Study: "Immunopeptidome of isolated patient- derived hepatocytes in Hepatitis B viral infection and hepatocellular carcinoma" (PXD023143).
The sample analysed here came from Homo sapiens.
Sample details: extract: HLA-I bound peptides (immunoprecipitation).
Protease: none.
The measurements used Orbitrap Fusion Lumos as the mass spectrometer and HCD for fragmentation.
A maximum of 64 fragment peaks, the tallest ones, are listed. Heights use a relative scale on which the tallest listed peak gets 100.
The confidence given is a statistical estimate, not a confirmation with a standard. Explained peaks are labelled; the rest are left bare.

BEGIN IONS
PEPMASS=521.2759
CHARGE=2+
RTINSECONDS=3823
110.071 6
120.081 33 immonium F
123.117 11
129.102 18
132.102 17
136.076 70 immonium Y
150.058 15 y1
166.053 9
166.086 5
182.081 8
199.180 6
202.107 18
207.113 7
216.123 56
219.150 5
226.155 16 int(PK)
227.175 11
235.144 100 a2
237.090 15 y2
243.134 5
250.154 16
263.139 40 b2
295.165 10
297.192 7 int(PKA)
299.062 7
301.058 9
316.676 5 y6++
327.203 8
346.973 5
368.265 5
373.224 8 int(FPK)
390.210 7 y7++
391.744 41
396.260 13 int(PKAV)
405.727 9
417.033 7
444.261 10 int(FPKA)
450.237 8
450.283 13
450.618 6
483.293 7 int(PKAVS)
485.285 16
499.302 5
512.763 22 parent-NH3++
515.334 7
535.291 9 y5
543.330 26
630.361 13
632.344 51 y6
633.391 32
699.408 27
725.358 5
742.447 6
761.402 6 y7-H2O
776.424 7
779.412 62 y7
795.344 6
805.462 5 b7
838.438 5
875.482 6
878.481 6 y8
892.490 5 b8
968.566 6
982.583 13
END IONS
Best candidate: YVFPKAVSM - firm
Precursor mass error: +0.7 ppm; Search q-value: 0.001; From protein: Apolipoprotein B-100 (APOB, P04114); Protein positions: 3272-3280; Protein's organism: Homo sapiens; Neutral mass: 1040.537 Da; Residues whose order the peaks leave open: K5-V7